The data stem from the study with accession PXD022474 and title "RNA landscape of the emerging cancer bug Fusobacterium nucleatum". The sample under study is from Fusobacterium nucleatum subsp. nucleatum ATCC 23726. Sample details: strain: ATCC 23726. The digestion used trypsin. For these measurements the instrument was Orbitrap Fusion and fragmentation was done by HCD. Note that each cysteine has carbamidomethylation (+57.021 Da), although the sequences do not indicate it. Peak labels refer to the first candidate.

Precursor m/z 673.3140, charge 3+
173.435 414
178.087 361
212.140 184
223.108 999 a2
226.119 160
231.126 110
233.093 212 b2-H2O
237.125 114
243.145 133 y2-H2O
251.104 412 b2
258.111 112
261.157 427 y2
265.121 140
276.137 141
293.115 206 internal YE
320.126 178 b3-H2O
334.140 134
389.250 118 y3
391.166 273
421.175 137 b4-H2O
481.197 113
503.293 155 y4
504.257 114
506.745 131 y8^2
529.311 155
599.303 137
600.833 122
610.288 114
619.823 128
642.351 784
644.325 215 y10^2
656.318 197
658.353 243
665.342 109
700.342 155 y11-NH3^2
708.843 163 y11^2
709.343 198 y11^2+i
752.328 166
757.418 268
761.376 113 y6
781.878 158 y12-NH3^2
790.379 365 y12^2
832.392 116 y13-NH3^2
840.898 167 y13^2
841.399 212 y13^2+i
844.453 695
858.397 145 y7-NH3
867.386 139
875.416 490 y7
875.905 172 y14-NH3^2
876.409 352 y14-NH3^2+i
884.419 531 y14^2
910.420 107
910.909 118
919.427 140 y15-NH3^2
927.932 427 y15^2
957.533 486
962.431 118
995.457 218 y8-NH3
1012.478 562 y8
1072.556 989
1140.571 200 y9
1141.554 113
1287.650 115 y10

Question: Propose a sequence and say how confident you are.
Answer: YSSTYEFKHNEENKNK - 99%